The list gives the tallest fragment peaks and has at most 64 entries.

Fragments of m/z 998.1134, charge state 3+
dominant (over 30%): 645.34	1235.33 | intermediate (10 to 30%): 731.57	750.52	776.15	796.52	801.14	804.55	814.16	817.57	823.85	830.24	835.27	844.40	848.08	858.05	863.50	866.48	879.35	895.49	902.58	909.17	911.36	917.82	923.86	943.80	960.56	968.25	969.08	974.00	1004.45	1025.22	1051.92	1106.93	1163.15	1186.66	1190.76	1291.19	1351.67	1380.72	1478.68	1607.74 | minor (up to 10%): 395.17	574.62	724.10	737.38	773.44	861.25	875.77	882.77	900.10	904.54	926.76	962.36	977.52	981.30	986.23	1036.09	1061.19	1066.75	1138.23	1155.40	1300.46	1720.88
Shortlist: {"AYC(cam)EPC(cam)YINTLEQC(cam)SVC(cam)AKPIMER": "99%"}
Modifications: carbamidomethylation on C3, carbamidomethylation on C6, carbamidomethylation on C14 and carbamidomethylation on C17; Mass error: +4.2 ppm; Share of listed intensity explained: 33%; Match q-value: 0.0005; Protein: Lipoma-preferred partner isoform X1 (LPP, A0ABM5G4A4); Protein positions: 455-478; Organism: Pogona vitticeps; Neutral mass: 2991.318 Da
Peak assignments: b3+ (395.17), y14+++ (574.62), y5+ (645.34), y6+ (773.44), y13++ (804.55), y7+ (844.40), y15++ (911.36), y8+ (1004.45), y17++ (1025.22), y19++ (1186.66), y20++ (1235.33), y12+ (1478.68), y13+ (1607.74), y14+ (1720.88)

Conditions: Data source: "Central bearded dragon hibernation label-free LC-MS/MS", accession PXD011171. Derived from Pogona vitticeps. Digestion protease: trypsin. Recorded on Orbitrap Fusion Lumos. Expect fragment mass errors of up to 0.5 m/z.